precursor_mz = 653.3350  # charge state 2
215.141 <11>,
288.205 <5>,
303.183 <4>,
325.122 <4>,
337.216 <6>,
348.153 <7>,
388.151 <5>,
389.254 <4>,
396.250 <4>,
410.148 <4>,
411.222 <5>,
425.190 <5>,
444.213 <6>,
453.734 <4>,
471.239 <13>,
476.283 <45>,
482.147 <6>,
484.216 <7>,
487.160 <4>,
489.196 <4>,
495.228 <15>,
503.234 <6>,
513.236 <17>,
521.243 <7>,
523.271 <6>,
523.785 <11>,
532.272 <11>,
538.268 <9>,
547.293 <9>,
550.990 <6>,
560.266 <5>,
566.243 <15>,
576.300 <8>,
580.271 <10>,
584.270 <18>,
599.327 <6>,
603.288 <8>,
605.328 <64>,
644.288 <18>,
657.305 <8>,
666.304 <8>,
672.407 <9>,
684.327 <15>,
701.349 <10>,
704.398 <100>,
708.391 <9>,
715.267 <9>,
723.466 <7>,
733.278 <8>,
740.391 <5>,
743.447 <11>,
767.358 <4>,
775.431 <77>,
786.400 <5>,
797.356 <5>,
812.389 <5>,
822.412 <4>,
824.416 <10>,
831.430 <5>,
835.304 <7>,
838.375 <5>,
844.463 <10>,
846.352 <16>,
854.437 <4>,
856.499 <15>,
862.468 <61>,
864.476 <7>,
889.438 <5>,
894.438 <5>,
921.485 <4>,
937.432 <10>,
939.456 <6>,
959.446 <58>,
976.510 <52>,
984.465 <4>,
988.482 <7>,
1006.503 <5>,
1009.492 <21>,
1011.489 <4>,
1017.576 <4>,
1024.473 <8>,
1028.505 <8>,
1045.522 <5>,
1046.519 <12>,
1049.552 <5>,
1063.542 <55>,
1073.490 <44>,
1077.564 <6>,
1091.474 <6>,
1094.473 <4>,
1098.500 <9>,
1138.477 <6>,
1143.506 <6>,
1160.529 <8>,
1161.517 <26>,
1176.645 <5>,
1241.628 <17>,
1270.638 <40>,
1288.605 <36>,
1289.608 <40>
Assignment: ELSNSAVESTIR
Certainty: almost certain, 99%
Next best: n/a
Elemental formula: C53H92N16O22; Monoisotopic mass: 1304.6572 Da; Error: -1.3 ppm; Intensity explained: 43%; Backbone bonds with an ion: 10 of 11; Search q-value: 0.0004; Precursor neutral mass: 1304.655 Da
Explained peaks: y2+ 288.205, y3+ 389.254, y4+ 476.283, y5+ 605.328, y6+ 704.398, y7+ 775.431, y8+ 862.468, y9+ 976.510, y10+ 1063.542, y10++ 532.272, y11+ 1176.645, b4+ 444.213, b7+ 701.349, y8-H2O+ 844.463, y10-H2O+ 1045.522, y10-NH3+ 1046.519, y10-H2O++ 523.271, b5-H2O+ 513.236, b6-H2O+ 584.270, b7-NH3+ 684.327, b8-H2O+ 812.389, a2+ 215.141

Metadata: Sample: Phytophthora nicotianae. Sample details: material: zoospore flagella membrane fraction; time: zoospore stage; medium: V8 liquid medium, then 2% water agar for 7 days, zoospores released in water; extract: membrane-enriched (Mem-PER), SDS-PAGE gel band in-gel tryptic digest. Digestion was done with trypsin. Recorded on timsTOF Pro.